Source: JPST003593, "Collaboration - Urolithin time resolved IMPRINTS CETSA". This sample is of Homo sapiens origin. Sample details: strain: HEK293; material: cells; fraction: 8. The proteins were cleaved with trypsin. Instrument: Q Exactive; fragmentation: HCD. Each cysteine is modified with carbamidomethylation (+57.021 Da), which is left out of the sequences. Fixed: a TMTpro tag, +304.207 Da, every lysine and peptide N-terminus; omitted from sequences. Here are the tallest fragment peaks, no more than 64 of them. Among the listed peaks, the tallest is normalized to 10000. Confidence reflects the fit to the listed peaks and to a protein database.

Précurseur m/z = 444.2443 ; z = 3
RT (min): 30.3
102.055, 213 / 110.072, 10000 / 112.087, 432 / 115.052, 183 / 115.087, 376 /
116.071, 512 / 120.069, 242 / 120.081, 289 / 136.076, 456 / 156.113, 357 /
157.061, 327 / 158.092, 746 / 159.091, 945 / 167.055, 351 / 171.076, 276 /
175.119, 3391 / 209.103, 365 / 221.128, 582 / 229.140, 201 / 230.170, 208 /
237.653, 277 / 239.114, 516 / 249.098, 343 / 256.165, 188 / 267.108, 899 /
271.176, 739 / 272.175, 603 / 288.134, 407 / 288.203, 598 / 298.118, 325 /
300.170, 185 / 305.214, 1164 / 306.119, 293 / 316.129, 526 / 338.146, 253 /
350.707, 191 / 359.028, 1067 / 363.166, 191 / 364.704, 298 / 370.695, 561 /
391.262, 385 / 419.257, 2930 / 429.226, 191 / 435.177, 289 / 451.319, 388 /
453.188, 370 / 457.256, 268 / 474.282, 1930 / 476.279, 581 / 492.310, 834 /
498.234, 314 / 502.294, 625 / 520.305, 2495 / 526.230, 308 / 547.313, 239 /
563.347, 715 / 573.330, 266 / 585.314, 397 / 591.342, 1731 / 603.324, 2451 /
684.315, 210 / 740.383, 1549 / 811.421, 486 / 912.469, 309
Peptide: NTAHEWIR (0.99)
Mods: only the fixed ones; Monoisotopic mass: 1329.7114 Da; Precursor mass error: -0.3 ppm; Bond coverage: 7 of 7; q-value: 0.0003; Protein match: Protein FAM114A2 (FAM114A2, Q9NRY5); Protein positions: 334-341; Taxon: Homo sapiens; Precursor neutral mass: 1329.711 Da; Residues whose order the peaks leave open: none
Annotation:
ion	m/z
immonium E	102.055
immonium H	110.072
immonium R-NH3	112.087
y1-NH3	158.092
immonium W	159.091
y1	175.119
internal AH	209.103
internal HE-CO	239.114
internal HE-H2O	249.098
internal HE	267.108
y2-NH3	271.176
internal WI-CO	272.175
internal EW-CO	288.134
y2	288.203
internal EW-H2O	298.118
internal WI	300.170
whole tag	305.214
internal EW	316.129
internal AHE	338.146
b4++	364.704
y5++	370.695
a1	391.262
b1	419.257
b5++	429.226
internal HEW-H2O	435.177
internal HEW	453.188
y3-NH3	457.256
y3	474.282
a2	492.310
b2-H2O	502.294
b2	520.305
a3	563.347
b3-H2O	573.330
y4-H2O	585.314
b3	591.342
y4	603.324
y5	740.383
y6	811.421
y7	912.469